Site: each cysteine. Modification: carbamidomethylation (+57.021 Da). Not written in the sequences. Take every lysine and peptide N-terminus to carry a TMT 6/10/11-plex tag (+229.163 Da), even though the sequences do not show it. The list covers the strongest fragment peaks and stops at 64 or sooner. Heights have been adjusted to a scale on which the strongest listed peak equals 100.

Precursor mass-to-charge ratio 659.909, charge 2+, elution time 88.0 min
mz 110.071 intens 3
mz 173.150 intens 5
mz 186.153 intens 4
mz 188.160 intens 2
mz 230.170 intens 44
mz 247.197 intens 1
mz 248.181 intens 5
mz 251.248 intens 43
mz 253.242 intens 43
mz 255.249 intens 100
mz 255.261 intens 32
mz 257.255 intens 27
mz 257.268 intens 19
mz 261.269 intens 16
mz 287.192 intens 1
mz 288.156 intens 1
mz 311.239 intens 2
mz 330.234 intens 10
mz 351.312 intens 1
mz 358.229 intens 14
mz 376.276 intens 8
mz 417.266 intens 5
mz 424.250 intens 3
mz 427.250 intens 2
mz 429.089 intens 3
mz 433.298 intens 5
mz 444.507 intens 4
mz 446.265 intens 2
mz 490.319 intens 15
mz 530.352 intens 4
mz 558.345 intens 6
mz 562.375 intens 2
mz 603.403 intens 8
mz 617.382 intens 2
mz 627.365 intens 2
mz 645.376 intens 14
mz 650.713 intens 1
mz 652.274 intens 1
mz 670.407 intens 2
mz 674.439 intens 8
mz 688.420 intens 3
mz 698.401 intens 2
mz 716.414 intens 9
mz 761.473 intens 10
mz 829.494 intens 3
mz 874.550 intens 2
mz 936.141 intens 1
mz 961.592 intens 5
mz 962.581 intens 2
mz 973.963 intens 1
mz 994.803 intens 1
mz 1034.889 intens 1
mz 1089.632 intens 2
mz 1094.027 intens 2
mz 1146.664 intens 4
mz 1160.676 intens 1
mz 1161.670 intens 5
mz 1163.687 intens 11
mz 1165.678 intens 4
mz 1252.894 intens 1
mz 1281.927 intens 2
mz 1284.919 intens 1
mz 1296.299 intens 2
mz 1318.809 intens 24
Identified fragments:
230.170  whole tag
1318.809  parent+
490.319  y3+
645.376  b4+
358.229  b1+
330.234  a1+
761.473  y6+
716.414  b5+
603.403  y4+
674.439  y5+
376.276  y1+
558.345  b3+
961.592  y8+
433.298  y2+
417.266  a2+
530.352  a3+
829.494  b6+
688.420  a5+
874.550  y7+
617.382  a4+
698.401  b5-H2O+
427.250  b2-H2O+
627.365  b4-H2O+
288.156  int. SLS
Suggested sequence: QSLSALGGK (high, 99%)
Modified residues: only the fixed ones; Matched intensity: 36%; Bonds covered: 8 of 8; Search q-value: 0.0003

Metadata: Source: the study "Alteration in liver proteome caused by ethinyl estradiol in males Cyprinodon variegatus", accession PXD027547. Taxon: Cyprinodon variegatus. The sample: run type: fraction series; material: liver; sex: male; TMT mix: 5 ethinyl estradiol 100 ng/L pools and 5 solvent control (DMSO) pools; time: 7 days exposure. Proteolysis was carried out with trypsin. These spectra were measured on LTQ Orbitrap Elite.